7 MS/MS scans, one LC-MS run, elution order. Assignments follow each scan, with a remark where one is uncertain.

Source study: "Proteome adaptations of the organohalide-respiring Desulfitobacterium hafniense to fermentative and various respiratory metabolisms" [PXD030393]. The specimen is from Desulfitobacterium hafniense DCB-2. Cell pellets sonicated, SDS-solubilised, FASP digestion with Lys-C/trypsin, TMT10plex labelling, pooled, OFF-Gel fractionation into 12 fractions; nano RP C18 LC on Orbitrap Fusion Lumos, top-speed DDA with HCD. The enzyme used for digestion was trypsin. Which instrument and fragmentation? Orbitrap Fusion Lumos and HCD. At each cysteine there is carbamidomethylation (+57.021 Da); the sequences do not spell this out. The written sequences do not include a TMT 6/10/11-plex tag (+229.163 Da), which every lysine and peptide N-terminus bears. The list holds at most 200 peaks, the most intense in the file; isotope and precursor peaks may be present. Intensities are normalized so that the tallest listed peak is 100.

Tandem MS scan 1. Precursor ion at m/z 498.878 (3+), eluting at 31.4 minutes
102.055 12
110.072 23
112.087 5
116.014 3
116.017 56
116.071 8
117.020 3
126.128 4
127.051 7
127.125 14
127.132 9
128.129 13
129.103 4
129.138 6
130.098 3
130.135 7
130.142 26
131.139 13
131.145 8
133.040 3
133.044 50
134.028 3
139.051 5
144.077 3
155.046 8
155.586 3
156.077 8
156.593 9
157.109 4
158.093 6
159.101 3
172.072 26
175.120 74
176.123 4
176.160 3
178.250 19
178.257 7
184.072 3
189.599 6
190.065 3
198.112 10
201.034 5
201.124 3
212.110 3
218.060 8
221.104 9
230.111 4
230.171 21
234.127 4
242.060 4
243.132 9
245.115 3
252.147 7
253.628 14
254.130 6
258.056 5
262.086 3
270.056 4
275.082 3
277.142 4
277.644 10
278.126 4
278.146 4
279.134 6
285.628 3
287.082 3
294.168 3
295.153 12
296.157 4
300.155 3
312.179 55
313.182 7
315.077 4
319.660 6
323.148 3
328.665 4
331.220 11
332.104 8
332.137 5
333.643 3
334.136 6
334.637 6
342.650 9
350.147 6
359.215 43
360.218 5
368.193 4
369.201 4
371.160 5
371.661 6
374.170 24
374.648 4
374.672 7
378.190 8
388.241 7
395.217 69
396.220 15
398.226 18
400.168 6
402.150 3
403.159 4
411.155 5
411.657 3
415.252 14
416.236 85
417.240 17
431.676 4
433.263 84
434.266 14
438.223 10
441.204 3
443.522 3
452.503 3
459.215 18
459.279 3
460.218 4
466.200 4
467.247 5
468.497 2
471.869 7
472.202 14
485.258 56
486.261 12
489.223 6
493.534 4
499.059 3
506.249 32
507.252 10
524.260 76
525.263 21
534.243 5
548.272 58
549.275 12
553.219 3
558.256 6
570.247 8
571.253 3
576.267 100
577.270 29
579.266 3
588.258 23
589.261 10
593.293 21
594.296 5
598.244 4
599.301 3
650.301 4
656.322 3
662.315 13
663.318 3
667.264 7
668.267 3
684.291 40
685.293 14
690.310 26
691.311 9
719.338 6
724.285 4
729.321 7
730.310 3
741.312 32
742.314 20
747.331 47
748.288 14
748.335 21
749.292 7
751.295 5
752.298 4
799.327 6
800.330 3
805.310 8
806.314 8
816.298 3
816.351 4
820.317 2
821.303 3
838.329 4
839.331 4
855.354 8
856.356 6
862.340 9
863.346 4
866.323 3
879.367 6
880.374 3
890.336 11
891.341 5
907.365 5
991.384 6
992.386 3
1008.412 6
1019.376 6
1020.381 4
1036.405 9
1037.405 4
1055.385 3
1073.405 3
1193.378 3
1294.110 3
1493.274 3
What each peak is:
b3 576.267
b2 416.236
y4-CH4SO 524.260
y1 175.120
y3-CH4SO 395.217
a3 548.272
y2 312.179
immonium C(cam) 133.044
b5 747.331
b1 359.215
y5-CH4SO 684.291
y6-CH4SO 741.312
b3 iso1 577.270
b4 690.310
internal NG 172.072
reporter ion 130.142
y4 588.258
immonium H 110.072
intact tag 230.171
y4-CH4SO iso1 525.263
b5 iso1 748.335
y6-CH4SO iso1 742.314
y3 459.215
b2-H2O 398.226
b2 iso1 417.240
y3-CH4SO iso1 396.220
reporter ion 127.125
y5-CH4SO iso1 685.293
y5 748.288
reporter ion 131.139
reporter ion 128.129
a4 662.315
a3 iso1 549.275
immonium E 102.055
y2-NH3 295.153
a1 331.220
b6-NH3 890.336
y4 iso1 589.261
y3-CH4SO^2+ 198.112
b4 iso1 691.311
y2^2+ 156.593
y5-CH4SO^2+ 342.650
reporter ion 127.132
b7 1036.405
internal GCN 332.104
y7-CH4SO 855.354
reporter ion 131.145
internal GC 218.060
y4-H2O 570.247
y6 805.310
y6 iso1 806.314
reporter ion 130.135
y2 iso1 313.182
y5 iso1 749.292
a2 388.241
b5-H2O 729.321
a6 879.367
y1-NH3 158.093
b7-NH3 1019.376
a5 719.338
reporter ion 129.138
a7 1008.412
y7-CH4SO iso1 856.356
b3-H2O 558.256
b6-NH3 iso1 891.341
b6 907.365
immonium R-NH3 112.087
y6-CH4SO^2+ 371.160
b1 iso1 360.218
b7-NH3 iso1 1020.381
y6^2+ 403.159
y1 iso1 176.123
y1-H2O 157.109
y5^2+ 374.648
reporter ion 126.128
y3 iso1 460.218
y3^2+ 230.111
y2-NH3 iso1 296.157
b7 iso1 1037.405
y2-H2O 294.168
a6 iso1 880.374
b5-NH3 730.310
y4-H2O^2+ 285.628
a4 iso1 663.318
internal NG-CO 144.077
y3-H2O 441.204
y4-H2O iso1 571.253
internal CN 275.082
internal GC-CO 190.065
Assignment: EGCNGCEM(+15.99)HR
Certainty: 99%
Monoisotopic mass: 1493.6013 Da
Matched intensity: 64%
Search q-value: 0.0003
Neutral mass: 1493.612 Da
Residues whose order the peaks leave open: none

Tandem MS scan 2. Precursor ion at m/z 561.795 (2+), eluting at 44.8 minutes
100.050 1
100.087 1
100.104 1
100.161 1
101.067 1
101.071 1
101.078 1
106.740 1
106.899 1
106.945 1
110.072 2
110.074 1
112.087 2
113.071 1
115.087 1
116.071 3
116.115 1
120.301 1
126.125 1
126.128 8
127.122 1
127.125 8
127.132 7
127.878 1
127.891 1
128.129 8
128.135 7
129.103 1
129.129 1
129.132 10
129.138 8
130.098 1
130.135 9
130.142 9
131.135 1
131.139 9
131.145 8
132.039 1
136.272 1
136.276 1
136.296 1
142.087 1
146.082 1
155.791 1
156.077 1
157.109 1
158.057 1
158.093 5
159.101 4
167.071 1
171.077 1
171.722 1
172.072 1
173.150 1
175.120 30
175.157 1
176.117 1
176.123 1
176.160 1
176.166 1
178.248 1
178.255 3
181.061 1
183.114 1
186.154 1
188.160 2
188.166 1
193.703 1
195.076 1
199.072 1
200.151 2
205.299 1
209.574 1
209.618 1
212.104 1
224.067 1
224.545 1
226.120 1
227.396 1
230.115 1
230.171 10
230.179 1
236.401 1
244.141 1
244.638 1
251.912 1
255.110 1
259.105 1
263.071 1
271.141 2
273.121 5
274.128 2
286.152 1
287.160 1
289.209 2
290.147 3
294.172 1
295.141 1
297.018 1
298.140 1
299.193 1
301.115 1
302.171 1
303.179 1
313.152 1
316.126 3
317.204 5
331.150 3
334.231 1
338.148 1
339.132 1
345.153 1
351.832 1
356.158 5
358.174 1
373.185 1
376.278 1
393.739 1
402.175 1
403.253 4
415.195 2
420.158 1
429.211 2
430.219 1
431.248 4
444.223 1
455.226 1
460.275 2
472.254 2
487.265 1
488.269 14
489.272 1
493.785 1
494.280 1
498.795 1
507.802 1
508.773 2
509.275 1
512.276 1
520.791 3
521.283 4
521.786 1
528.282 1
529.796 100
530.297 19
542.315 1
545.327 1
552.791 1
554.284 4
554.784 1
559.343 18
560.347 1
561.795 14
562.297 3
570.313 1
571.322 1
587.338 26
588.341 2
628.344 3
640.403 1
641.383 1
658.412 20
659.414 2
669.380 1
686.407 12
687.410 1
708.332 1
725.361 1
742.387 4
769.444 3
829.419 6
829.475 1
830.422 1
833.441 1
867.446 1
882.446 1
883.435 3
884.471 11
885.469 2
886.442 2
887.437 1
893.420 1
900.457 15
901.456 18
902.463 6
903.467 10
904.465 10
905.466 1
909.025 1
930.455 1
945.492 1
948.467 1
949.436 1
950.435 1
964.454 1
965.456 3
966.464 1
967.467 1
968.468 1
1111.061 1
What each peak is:
precursor-CH4SO^2+ 529.796
y1 175.120
b4 587.338
a5 658.412
precursor-CH4SO^2+ iso1 530.297
a4 559.343
precursor^2+ 561.795
b3 488.269
b5 686.407
b7-CH4SO 884.471
intact tag 230.171
reporter ion 129.132
reporter ion 130.135
reporter ion 130.142
reporter ion 131.139
reporter ion 129.138
reporter ion 131.145
reporter ion 128.129
reporter ion 127.125
reporter ion 126.128
reporter ion 127.132
reporter ion 128.135
b1 317.204
y1-NH3 158.093
y2-NH3 273.121
b2 431.248
y7-CH4SO 742.387
a2 403.253
y2 290.147
y6-CH4SO 628.344
b6-CH4SO 769.444
precursor^2+ iso1 562.297
a1 289.209
y4-CH4SO 472.254
immonium R-NH3 112.087
b7-CH4SO iso1 885.469
a5 iso1 659.414
internal NGV 271.141
a3 460.275
b4 iso1 588.341
y3-CH4SO 373.185
precursor-H2O^2+ 552.791
b5 iso1 687.410
a4 iso1 560.347
y5-CH4SO 571.322
b4-NH3 570.313
y3-NH3 420.158
y1-H2O 157.109
b3 iso1 489.272
b6 833.441
b7 948.467
reporter ion 129.129
b7-H2O 930.455
reporter ion 131.135
reporter ion 126.125
y1 iso1 176.123
b5-NH3 669.380
reporter ion 127.122
Assignment: SNGVVM(+15.99)DR
Certainty: 99%
Monoisotopic mass: 1121.5702 Da
Matched intensity: 70%
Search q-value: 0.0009
Neutral mass: 1121.575 Da
Residues whose order the peaks leave open: none

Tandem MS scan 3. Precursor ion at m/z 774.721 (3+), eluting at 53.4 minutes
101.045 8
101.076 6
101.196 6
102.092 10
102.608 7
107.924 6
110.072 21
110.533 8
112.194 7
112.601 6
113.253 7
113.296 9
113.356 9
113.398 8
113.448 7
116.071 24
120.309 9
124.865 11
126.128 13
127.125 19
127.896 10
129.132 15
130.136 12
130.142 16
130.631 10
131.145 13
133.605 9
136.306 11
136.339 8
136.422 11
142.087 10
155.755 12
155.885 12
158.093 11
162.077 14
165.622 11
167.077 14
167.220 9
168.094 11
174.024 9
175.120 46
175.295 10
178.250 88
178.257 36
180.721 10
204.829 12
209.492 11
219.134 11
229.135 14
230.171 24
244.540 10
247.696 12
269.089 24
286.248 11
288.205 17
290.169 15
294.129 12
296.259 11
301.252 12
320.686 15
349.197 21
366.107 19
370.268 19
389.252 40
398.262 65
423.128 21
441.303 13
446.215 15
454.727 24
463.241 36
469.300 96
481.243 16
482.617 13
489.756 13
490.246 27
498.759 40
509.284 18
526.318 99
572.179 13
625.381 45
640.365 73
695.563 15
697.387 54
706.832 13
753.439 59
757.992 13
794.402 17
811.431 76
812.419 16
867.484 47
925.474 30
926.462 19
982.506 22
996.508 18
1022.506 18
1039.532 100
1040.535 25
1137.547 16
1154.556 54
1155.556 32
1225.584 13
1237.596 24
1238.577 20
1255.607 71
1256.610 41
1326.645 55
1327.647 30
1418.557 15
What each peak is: no assignments
Assignment: unidentified
Neutral mass: 2321.141 Da

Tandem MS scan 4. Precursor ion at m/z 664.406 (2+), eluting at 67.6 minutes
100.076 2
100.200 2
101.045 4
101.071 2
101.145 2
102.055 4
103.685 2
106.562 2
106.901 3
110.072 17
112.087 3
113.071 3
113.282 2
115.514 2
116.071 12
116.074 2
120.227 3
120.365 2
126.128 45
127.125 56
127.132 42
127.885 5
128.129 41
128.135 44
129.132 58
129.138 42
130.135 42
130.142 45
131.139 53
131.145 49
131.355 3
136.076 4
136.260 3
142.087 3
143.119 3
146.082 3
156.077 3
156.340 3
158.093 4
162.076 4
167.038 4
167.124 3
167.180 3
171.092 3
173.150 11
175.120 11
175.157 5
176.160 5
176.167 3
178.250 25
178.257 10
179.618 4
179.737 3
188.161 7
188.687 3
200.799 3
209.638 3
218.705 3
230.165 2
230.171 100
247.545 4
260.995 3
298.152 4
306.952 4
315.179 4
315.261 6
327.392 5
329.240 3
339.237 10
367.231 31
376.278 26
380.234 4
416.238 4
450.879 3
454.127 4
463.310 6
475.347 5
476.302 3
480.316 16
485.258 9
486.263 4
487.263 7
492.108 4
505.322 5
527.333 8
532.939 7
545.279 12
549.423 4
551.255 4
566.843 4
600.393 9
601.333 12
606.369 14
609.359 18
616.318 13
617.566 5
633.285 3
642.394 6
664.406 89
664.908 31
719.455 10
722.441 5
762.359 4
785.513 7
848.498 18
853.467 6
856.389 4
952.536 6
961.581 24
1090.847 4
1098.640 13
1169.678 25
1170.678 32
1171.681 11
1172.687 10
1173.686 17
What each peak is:
intact tag 230.171
precursor^2+ 664.406
reporter ion 129.132
reporter ion 127.125
reporter ion 131.139
reporter ion 131.145
reporter ion 126.128
reporter ion 130.142
reporter ion 128.135
reporter ion 129.138
reporter ion 130.135
reporter ion 127.132
reporter ion 128.129
precursor^2+ iso1 664.908
b1 367.231
y1 376.278
y6 961.581
b3 609.359
y5 848.498
immonium H 110.072
b2 480.316
y3 606.369
y4 719.455
a1 339.237
b6 952.536
y2 505.322
b4 722.441
y5-NH3^2+ 416.238
immonium E 102.055
Assignment: HLELTEK
Certainty: 50%
Competing matches: HLEITEK (50%)
Leucine and isoleucine cannot be told apart here.
Neutral mass: 1326.797 Da

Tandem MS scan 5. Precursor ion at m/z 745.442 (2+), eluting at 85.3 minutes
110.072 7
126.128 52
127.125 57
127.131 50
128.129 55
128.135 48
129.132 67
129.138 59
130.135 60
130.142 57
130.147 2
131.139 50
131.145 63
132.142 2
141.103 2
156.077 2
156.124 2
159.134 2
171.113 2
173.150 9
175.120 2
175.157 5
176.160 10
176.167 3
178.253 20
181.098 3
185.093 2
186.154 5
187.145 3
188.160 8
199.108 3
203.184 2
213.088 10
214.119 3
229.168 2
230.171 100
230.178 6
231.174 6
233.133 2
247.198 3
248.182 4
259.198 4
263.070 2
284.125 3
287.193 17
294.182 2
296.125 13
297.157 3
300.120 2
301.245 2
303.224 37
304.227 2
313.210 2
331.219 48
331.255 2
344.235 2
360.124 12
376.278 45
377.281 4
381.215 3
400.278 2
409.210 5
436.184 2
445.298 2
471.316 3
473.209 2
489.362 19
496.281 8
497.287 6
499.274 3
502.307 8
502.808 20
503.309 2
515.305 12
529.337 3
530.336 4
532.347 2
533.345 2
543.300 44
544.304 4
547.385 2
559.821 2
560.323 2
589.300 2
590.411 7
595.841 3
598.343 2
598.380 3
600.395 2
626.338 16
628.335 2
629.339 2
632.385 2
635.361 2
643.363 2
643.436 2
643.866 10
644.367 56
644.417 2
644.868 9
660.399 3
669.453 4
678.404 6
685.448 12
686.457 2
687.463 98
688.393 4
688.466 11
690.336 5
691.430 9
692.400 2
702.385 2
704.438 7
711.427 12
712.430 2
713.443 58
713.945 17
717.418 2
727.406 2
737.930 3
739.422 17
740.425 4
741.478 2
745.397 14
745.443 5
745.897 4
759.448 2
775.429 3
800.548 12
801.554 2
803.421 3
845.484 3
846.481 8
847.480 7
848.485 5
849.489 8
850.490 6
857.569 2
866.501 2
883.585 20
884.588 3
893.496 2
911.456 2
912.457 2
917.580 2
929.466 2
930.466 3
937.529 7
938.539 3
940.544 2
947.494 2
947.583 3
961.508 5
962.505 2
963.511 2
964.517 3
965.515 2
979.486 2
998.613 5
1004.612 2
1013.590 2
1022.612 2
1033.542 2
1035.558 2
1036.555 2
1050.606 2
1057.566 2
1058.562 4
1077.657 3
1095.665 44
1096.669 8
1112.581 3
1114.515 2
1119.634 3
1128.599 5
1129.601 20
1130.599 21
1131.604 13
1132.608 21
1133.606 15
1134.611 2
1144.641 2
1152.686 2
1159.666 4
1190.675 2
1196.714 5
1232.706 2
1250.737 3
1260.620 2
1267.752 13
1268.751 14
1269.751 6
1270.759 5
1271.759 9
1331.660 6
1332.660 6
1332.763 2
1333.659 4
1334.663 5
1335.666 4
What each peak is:
intact tag 230.171
y4 687.463
reporter ion 129.132
reporter ion 131.145
reporter ion 130.135
reporter ion 129.138
precursor-CH4SO^2+ 713.443
reporter ion 130.142
reporter ion 127.125
reporter ion 128.129
reporter ion 126.128
reporter ion 127.131
reporter ion 131.139
reporter ion 128.135
b1 331.219
y1 376.278
b3 543.300
y8-CH4SO 1095.665
a1 303.224
y6-CH4SO 883.585
y2 489.362
b5-CH4SO 739.422
precursor-CH4SO^2+ iso1 713.945
b4-CH4SO 626.338
internal PDM(+15.99) 360.124
y5 800.548
a3 515.305
y4 iso1 688.466
y8-CH4SO iso1 1096.669
y3 590.411
b7-CH4SO 937.529
intact tag iso1 231.174
precursor^2+ 745.443
b4 690.336
y7-CH4SO 998.613
b3 iso1 544.304
y8 1159.666
y4-H2O 669.453
y1 iso1 377.281
b5-CH4SO iso1 740.425
a5 775.429
y6-CH4SO iso1 884.588
b7-CH4SO iso1 938.539
b5 803.421
y6 947.583
b8-CH4SO 1050.606
internal PDM(+15.99)L 473.209
y4^2+ 344.235
reporter ion iso1 132.142
a2 400.278
a1 iso1 304.227
y5 iso1 801.554
reporter ion 130.147
Assignment: TPDM(+15.99)LPTLK
Certainty: 99%
Monoisotopic mass: 1488.8627 Da
Matched intensity: 64%
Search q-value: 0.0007
Neutral mass: 1488.869 Da
Residues whose order the peaks leave open: P2-D3

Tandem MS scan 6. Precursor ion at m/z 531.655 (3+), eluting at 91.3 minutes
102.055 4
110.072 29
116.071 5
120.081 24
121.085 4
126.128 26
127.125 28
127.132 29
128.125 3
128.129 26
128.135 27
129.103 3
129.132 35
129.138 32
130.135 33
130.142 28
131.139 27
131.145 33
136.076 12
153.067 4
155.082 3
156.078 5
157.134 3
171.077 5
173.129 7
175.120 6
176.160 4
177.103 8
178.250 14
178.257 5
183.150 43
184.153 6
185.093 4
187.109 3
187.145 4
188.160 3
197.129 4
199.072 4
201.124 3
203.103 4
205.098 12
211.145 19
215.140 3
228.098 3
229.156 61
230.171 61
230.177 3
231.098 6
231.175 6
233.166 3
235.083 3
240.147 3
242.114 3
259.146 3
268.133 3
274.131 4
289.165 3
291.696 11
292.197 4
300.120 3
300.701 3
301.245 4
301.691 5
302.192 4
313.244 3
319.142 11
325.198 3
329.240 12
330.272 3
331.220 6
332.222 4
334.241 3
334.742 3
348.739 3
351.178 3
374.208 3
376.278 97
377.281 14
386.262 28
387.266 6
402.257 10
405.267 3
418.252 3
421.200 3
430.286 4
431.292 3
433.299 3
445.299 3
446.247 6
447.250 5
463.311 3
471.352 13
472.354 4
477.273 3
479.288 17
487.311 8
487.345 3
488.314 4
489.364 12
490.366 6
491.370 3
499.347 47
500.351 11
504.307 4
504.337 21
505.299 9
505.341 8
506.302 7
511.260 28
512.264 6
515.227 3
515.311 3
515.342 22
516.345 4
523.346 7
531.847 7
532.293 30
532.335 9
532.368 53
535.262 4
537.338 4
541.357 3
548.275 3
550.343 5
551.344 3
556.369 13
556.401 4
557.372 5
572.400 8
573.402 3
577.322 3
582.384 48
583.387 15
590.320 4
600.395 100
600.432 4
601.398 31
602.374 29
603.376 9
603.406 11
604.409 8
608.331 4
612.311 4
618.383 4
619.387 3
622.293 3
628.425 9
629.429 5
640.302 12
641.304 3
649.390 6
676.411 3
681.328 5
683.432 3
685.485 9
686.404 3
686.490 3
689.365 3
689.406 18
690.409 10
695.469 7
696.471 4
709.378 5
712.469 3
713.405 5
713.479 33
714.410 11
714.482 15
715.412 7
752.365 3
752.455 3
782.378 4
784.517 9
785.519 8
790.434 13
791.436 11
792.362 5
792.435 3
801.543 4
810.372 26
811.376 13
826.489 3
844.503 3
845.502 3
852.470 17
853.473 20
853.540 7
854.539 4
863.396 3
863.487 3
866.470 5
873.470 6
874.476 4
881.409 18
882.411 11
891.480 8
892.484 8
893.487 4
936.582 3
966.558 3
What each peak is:
y1 376.278
intact tag 230.171
reporter ion 129.132
reporter ion 130.135
reporter ion 131.145
reporter ion 129.138
reporter ion 127.132
reporter ion 130.142
reporter ion 127.125
reporter ion 128.135
reporter ion 131.139
reporter ion 128.129
reporter ion 126.128
immonium F 120.081
y2 504.337
y7-H2O^2+ 479.288
y1 iso1 377.281
b5 790.434
y3 603.406
b5 iso1 791.436
b2 505.299
b6 891.480
b6 iso1 892.484
y2-NH3 487.311
y2 iso1 505.341
y3 iso1 604.409
b6-H2O 873.470
intact tag iso1 231.175
b3 618.383
b6 iso2 893.487
immonium F iso1 121.085
b6-H2O iso1 874.476
y2-NH3 iso1 488.314
b5 iso2 792.435
a6 863.487
b3 iso1 619.387
reporter ion 128.125
Assignment: FQLGDTVVQK
Certainty: 90%
Monoisotopic mass: 1591.9339 Da
Matched intensity: 32%
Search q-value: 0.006
Neutral mass: 1591.943 Da
Residues whose order the peaks leave open: F1-Q2, G4-D5

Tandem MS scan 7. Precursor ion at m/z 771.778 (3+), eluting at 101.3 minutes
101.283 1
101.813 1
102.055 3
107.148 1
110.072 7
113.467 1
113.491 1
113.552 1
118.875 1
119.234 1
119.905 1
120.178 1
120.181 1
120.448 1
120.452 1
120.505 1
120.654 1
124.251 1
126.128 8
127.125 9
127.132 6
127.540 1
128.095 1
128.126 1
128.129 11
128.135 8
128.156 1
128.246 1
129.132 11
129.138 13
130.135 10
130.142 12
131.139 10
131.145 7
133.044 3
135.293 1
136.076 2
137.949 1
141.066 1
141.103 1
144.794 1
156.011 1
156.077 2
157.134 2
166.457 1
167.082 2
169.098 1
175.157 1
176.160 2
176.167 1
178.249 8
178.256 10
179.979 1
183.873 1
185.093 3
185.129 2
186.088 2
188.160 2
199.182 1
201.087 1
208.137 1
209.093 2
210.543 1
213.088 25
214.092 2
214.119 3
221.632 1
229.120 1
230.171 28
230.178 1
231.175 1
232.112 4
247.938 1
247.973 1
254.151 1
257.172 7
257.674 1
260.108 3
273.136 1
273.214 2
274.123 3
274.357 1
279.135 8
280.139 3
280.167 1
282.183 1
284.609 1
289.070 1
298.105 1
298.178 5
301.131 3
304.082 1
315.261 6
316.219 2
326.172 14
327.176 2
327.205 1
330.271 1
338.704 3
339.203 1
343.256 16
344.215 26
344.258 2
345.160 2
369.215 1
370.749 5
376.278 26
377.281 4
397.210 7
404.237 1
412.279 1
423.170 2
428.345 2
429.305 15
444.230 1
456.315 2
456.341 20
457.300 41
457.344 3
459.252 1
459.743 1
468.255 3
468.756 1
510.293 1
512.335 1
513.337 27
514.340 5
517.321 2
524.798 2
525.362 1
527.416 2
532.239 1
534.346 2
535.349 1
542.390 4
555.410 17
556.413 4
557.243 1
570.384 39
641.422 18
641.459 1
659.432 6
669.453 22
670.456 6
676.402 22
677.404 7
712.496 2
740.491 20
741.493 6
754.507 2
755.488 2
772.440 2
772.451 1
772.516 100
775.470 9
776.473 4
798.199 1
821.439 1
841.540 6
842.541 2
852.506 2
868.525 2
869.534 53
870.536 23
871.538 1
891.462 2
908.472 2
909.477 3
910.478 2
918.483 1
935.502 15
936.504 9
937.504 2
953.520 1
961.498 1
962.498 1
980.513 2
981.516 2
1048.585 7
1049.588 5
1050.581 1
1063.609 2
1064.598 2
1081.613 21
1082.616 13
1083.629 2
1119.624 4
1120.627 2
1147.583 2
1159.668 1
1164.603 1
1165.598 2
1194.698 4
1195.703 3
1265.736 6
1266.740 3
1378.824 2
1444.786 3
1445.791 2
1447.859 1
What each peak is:
b6 869.534
intact tag 230.171
y2 513.337
y1 376.278
internal PD 213.088
b6 iso1 870.536
b4 669.453
y3 676.402
b8 1081.613
b2 456.341
b5 740.491
b3 555.410
b1 343.256
y5 935.502
internal PDL 326.172
b8 iso1 1082.616
reporter ion 129.138
reporter ion 130.142
reporter ion 129.132
reporter ion 128.129
reporter ion 131.139
reporter ion 130.135
y4 775.470
reporter ion 127.125
y5 iso1 936.504
reporter ion 126.128
reporter ion 128.135
reporter ion 131.145
y2^2+ 257.172
internal PDLA 397.210
y3 iso1 677.404
immonium H 110.072
y6 1048.585
reporter ion 127.132
b10 1265.736
a1 315.261
b4 iso1 670.456
b5 iso1 741.493
a6 841.540
y2 iso1 514.340
y6 iso1 1049.588
y7 1119.624
internal CV-CO 232.112
y1 iso1 377.281
b3 iso1 556.413
b9 1194.698
y4 iso1 776.473
y5^2+ 468.255
y3^2+ 338.704
b2 iso1 457.344
internal PD-CO 185.093
immonium E 102.055
internal YH 301.131
y10 1444.786
internal CV 260.108
immonium C(cam) 133.044
b10 iso1 1266.740
internal IC 274.123
b9 iso1 1195.703
internal VN 214.119
y6^2+ 524.798
a2 428.345
a6 iso1 842.541
b6-NH3 852.506
b8 iso2 1083.629
internal PDL iso1 327.176
b11 1378.824
y7 iso1 1120.627
immonium Y 136.076
a3 527.416
internal NA 186.088
internal AIC 345.160
b8-NH3 1064.598
a5 712.496
internal LA 185.129
internal CVY 423.170
y5 iso2 937.504
b1 iso1 344.258
internal PD iso1 214.092
b8-H2O 1063.609
y10 iso1 1445.791
internal LA-CO 157.134
y5-NH3 918.483
a4 641.459
b6 iso2 871.538
y5^2+ iso1 468.756
internal AE 201.087
intact tag iso1 231.175
internal AICV 444.230
internal IVN 327.205
internal DL 229.120
internal PDLAI 510.293
y2^2+ iso1 257.674
y5-NH3^2+ 459.743
y3^2+ iso1 339.203
internal YH-CO 273.136
reporter ion 128.126
Assignment: IIVNAEPDLAICVYHK
Certainty: 99%
Monoisotopic mass: 2312.2968 Da
Matched intensity: 63%
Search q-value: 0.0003
Neutral mass: 2312.312 Da
Residues whose order the peaks leave open: P7-D8